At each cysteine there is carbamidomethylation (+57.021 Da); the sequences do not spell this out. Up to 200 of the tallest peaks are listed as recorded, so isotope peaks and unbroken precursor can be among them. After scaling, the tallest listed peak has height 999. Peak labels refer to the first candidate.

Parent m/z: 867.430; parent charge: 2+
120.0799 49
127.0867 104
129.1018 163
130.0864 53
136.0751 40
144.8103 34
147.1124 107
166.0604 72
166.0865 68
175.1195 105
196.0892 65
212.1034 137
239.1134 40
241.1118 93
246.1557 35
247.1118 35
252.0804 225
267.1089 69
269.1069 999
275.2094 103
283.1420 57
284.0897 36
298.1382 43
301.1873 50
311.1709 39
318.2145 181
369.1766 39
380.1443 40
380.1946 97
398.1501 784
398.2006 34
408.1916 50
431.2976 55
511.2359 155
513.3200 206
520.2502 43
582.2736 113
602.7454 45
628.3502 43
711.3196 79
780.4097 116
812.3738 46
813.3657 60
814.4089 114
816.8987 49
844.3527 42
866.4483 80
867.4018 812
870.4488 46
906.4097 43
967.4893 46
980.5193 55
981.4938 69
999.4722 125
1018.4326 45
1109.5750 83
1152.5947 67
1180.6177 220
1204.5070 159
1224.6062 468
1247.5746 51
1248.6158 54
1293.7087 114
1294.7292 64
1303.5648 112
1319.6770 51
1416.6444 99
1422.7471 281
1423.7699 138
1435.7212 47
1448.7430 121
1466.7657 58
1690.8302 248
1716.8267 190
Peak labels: 147.1124 y1+, 318.2145 y2+, 431.2976 y3+, 1152.5947 y9+, 269.1069 b2+, 398.1501 b3+, 511.2359 b4+, 582.2736 b5+, 711.3196 b6+, 812.3738 b7+, 1204.5070 b10+, 602.7454 b10++, 1303.5648 b11+, 1416.6444 b12+, 129.1018 y1-H2O+, 130.0864 y1-NH3+, 301.1873 y2-NH3+, 1319.6770 y11-NH3+, 1448.7430 y12-NH3+, 380.1443 b3-H2O+, 241.1118 a2+, 239.1134 HE-CO internal, 267.1089 HE internal, 380.1946 HEL internal, 136.0751 imm(Y)
Putative peptide: MHELAETNYDVIK(carb)K
Match probability: 90%
Monoisotopic mass: 1732.8454 Da
Bond coverage: 10 of 13
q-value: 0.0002
Precursor neutral mass: 1732.845 Da
Order not fixed by the main ion series: M1-H2, N8-D10

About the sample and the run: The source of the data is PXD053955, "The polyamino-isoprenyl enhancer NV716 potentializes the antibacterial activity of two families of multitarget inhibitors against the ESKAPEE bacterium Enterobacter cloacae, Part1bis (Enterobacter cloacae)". In terms of species, the sample is from Enterobacter cloacae. Sample conditions: strain: ATCC 23355; material: cell lysate; extract: streptavidin enrichment of click-labelled proteins. enzyme=trypsin. Mass spectrometer used: Q Exactive Plus. Fragments with a clear isotope pattern were recalculated as singly charged ions.